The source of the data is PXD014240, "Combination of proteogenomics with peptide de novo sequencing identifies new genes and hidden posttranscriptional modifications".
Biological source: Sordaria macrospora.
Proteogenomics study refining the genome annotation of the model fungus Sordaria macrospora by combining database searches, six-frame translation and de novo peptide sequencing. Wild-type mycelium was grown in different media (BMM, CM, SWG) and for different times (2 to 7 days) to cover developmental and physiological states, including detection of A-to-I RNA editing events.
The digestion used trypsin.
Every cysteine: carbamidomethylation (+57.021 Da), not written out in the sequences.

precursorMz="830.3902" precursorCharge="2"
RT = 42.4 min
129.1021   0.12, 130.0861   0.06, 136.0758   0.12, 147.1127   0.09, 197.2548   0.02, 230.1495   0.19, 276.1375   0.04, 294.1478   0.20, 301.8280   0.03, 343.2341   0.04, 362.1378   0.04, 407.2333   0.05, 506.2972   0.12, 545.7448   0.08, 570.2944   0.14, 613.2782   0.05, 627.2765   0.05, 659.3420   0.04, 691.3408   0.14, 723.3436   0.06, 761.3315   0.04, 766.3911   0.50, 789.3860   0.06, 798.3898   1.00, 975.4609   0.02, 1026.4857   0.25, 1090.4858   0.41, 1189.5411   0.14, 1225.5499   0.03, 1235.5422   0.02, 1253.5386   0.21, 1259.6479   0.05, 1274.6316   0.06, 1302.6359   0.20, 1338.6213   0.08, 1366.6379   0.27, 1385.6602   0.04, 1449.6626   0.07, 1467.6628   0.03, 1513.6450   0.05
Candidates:
* VDM[+15.9949]AGRDLTDYLM[+15.9949]K [99%]
Modifications: oxidation on M3 and oxidation on M13; Elemental formula: C69H114N18O25S2; Theoretical neutral mass: 1658.7644 Da; Intensity explained: 81%; Cleavages seen: 8 of 13; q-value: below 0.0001; Residues whose order the peaks leave open: V1-D2, A4-D7, L8-T9
Peak identities:
* 129.10 = y1-18
* 130.09 = y1-17
* 136.08 = Imm-Y
* 147.11 = y1
* 230.15 = y2-64
* 276.14 = y2-18
* 294.15 = y2
* 343.23 = y3-64
* 362.14 = b3
* 407.23 = y3
* 506.30 = y4-64
* 545.74 = b10(2+)
* 570.29 = y4
* 627.28 = b11(2+)
* 691.34 = y12-64(2+)
* 723.34 = y12(2+)
* 761.33 = b7
* 798.39 = prec-64(2+)
* 975.46 = b9
* 1026.49 = b10-64
* 1090.49 = b10
* 1189.54 = b11-64
* 1225.55 = a11
* 1235.54 = b11-18
* 1253.54 = b11
* 1302.64 = b12-64
* 1366.64 = b12
* 1449.66 = b13-64
* 1513.65 = b13